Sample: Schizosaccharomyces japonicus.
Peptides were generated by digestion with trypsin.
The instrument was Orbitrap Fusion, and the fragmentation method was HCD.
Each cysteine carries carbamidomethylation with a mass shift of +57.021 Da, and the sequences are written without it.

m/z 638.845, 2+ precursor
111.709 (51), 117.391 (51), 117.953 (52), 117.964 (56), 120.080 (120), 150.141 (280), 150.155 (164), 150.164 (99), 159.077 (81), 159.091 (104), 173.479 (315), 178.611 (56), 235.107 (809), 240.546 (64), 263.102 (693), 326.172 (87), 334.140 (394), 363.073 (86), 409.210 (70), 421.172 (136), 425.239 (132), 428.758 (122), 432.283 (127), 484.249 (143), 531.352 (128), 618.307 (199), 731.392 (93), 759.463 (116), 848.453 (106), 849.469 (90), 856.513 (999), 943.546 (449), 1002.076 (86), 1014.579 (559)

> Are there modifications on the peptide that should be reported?
No modifications to list.

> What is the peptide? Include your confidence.
DFASPDIVTLAK
Est. probability: 99%

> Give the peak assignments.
{"immonium F": 120.080, "AS internal": 159.077, "a2": 235.107, "b2": 263.102, "PDI internal": 326.172, "b3": 334.140, "b4": 421.172, "PDIV internal": 425.239, "y8²⁺": 428.758, "y4": 432.283, "y5": 531.352, "y7": 759.463, "y8": 856.513, "y9": 943.546, "y10": 1014.579}